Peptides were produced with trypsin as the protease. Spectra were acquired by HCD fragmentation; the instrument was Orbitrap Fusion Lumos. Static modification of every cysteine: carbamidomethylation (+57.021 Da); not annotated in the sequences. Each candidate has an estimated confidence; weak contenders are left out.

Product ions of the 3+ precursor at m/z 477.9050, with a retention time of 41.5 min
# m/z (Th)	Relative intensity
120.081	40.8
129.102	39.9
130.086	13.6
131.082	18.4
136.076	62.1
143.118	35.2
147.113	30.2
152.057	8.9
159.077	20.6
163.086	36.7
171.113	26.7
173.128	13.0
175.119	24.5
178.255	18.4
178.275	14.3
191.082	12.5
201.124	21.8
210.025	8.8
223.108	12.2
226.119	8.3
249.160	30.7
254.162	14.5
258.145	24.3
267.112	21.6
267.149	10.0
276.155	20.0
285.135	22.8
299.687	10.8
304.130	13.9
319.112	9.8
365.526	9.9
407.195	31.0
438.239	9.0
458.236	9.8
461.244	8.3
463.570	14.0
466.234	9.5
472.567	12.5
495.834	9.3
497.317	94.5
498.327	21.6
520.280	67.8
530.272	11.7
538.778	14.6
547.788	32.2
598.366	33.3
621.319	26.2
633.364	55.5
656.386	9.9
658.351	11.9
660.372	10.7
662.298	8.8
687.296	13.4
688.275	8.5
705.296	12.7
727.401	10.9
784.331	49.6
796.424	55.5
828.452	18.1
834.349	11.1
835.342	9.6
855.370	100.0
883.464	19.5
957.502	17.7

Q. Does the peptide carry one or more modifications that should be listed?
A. Yes, report carbamylation on the N-terminus.

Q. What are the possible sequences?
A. [+43.0058]-FFHETETPRPK, very likely, 85% or none of these, long shot, 15%

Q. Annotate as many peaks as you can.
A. 120.08 [Imm-F]; 129.10 [y1-H2O]; 130.09 [y1-NH3]; 147.11 [y1]; 163.09 [a1]; 191.08 [b1]; 249.16 [y4^2+]; 299.69 [y5^2+]; 365.53 [y9^3+]; 497.32 [y4]; 538.78 [y9-H2O^2+]; 547.79 [y9^2+]; 598.37 [y5]; 621.32 [y10^2+]; 687.30 [b5-H2O]; 705.30 [b5]; 727.40 [y6]; 828.45 [y7]; 834.35 [b6]; 957.50 [y8]